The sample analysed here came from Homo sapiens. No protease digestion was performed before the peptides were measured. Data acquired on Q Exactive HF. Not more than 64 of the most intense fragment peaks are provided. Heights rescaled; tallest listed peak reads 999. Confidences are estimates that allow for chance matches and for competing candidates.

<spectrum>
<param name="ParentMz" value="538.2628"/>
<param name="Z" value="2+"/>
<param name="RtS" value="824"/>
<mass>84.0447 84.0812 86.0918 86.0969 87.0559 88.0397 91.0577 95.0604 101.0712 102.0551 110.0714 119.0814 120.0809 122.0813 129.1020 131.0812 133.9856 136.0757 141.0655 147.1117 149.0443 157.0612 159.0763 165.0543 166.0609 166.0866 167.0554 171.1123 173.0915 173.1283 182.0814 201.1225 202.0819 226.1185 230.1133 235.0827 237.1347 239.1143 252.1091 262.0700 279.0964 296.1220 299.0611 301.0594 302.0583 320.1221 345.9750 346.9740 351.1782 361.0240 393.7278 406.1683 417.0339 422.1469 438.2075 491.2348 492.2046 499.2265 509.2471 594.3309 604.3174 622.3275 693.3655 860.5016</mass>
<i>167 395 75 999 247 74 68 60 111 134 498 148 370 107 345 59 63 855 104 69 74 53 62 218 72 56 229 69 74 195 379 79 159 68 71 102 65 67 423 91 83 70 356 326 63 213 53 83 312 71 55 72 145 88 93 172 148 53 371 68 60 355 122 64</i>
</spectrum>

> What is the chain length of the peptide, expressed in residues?
The peptide is 10 residues long.

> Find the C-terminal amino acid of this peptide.
Y, tyrosine.

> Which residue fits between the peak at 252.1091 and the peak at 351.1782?
The peaks are 99.0691 apart, matching valine (V) with residue mass 99.0684.

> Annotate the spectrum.
| m/z | ion |
|---|---|
| 182.0814 | y1 +Y |
| 296.1220 | y2 +N |
| 252.1091 | b2 +NH |
| 351.1782 | b3 +V |
| 438.2075 | b4 +S |
| 509.2471 | b5 +A |
| 622.3275 | b6 +L |
| 693.3655 | b7 +A |
| 279.0964 | y2-NH3 |
| 235.0827 | b2-NH3 |
| 491.2348 | b5-H2O |
| 604.3174 | b6-H2O |
| 87.0559 | a1 |
| 594.3309 | a6 |
| 131.0812 | int. SA-CO |
| 141.0655 | int. SA-H2O |
| 159.0763 | int. SA |
| 202.0819 | int. SN |
| 237.1347 | int. HV |
| 86.0969 | Imm-L/I |
| 110.0714 | Imm-H |
| 136.0757 | Imm-Y |

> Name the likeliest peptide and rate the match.
NHVSALASNY, 99%

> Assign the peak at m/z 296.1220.
Identity of m/z 296.1220: y2 - the last 2 residues (NY), charge 1+.